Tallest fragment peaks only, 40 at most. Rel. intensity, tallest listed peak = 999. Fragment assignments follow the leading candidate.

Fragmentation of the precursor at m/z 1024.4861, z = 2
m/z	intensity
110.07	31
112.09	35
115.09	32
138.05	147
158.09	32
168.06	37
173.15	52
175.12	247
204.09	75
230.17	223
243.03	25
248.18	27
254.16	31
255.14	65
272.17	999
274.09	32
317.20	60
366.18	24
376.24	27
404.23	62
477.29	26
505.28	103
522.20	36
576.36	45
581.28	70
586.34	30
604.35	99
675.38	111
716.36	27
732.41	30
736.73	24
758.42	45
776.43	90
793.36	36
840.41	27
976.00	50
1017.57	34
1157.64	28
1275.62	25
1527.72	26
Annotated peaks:
* 110.07 = Imm-H
* 112.09 = Imm-R-NH3
* 158.09 = y1-NH3
* 175.12 = y1
* 230.17 = whole tag
* 254.16 = y2-H2O
* 255.14 = y2-NH3
* 272.17 = y2
* 317.20 = b1
* 376.24 = a2
* 404.23 = b2
* 477.29 = a3
* 505.28 = b3
* 522.20 = int. PDHGD
* 576.36 = a4
* 581.28 = y5
* 586.34 = b4-H2O
* 604.35 = b4
* 675.38 = b5
* 758.42 = b6-H2O
* 776.43 = b6
* 793.36 = y7
* 1017.57 = b8
* 1157.64 = b10-H3PO4
Peptide: (tmt)-SSTVATLQGT(ph)PDHGDPR
Confidence: confident, 99%
Could also be: n/a
Modified residues: a TMT 6/10/11-plex tag on the N-terminus and phosphorylation on T10; Chemical formula: C79[13C]4H136N24[15N]O33P; Precursor error: +0.1 ppm; Matched intensity: 79%; Bonds covered: 11 of 16; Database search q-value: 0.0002; Protein: Mitotic interactor and substrate of PLK1 (MISP, Q8IVT2); Location: 155-171; Species: Homo sapiens; Observed mass: 2046.958 Da; Order taken from the database: L7-Q8, G9-T10, P11-D12, H13-D15

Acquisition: The biological source of the sample is Homo sapiens. Sample details: strain: HuCCT1; material: biliary tract cancer cells; extract: IMAC phosphopeptide enrichment. Digestion protease: trypsin. What were the spectra measured on? Q Exactive.